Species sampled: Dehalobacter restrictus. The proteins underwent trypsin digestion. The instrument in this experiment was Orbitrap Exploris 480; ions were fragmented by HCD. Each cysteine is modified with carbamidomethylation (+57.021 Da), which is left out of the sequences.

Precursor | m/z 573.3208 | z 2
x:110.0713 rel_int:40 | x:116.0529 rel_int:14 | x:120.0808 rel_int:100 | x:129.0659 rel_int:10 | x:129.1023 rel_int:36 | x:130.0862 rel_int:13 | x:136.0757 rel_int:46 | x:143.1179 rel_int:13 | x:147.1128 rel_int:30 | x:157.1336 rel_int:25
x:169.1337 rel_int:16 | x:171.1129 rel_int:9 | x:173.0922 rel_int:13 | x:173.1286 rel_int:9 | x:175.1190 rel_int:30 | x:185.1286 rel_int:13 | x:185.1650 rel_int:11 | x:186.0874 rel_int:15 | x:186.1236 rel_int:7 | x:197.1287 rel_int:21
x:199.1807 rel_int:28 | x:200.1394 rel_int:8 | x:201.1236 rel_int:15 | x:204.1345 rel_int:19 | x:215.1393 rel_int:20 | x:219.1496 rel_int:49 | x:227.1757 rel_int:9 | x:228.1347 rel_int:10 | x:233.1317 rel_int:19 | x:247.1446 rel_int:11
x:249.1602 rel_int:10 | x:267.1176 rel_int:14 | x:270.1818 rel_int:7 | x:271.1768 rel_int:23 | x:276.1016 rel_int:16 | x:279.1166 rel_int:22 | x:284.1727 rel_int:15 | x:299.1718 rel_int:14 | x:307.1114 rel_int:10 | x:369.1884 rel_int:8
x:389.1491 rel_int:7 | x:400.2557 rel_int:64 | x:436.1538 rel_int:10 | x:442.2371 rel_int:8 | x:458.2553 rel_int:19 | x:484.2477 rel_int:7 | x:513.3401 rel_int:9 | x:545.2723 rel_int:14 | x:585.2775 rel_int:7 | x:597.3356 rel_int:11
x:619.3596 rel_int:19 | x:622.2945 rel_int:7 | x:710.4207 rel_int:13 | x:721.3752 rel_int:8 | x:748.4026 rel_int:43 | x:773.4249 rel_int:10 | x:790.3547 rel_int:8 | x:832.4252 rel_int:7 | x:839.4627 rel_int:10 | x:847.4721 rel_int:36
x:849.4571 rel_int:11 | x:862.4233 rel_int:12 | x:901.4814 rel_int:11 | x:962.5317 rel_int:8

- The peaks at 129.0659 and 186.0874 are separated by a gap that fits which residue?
  The step is 57.0215; glycine (G) has residue mass 57.0215 and matches it.

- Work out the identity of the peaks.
    748.4026 y6
  847.4721 y7
  175.1190 y1
  271.1768 y2-NH3
  619.3596 y5
  186.0874 b3
  299.1718 b4
  129.0659 b2

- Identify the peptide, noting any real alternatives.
  - AGGLVETMVIR (secure, 99%)